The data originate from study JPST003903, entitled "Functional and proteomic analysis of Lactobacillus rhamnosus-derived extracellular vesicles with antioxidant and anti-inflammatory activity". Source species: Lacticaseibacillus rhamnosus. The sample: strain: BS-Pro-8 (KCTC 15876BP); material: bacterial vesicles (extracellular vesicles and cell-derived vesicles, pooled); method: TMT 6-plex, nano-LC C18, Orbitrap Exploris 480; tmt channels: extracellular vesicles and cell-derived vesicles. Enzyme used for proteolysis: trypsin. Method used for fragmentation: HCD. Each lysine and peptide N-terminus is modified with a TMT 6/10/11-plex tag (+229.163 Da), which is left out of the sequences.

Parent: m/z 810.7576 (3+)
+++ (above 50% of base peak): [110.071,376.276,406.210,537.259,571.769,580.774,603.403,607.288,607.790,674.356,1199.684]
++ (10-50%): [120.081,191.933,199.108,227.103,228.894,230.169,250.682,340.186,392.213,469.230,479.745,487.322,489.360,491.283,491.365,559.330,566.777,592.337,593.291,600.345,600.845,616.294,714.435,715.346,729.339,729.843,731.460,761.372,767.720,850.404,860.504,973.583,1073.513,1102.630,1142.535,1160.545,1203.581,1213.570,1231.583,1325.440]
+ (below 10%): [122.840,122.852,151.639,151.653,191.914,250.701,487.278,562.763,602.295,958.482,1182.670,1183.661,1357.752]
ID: SIEDHFDSAPELEQNLK
Reliability: 0.99
Formula: C101[13C]8H170N24[15N]2O36; Monoisotopic mass: 2429.2480 Da; Precursor mass error: +1.2 ppm; Cleavages seen: 14 of 16; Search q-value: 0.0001
Ions assigned:
110.071 immonium H
120.081 immonium F
199.108 int. PE-CO
227.103 int. PE
230.169 intact tag
340.186 int. PEL
376.276 y1
406.210 b5++
469.230 int. PELE
479.745 b6++
489.360 y2
537.259 b7++
559.330 b3
571.769 b8-H2O++
580.774 b8++
600.345 y8++
600.845 y8++ isotope
603.403 y3
607.288 b9-H2O++
607.790 b9-H2O++ isotope
616.294 b9++
674.356 b4
714.435 y4-NH3
729.339 b11++
729.843 b11++ isotope
731.460 y4
850.404 b13++
860.504 y5
958.482 b6
973.583 y6
1073.513 b7
1102.630 y7
1142.535 b8-H2O
1160.545 b8
1199.684 y8
1203.581 a9
1213.570 b9-H2O
1231.583 b9
1357.752 y10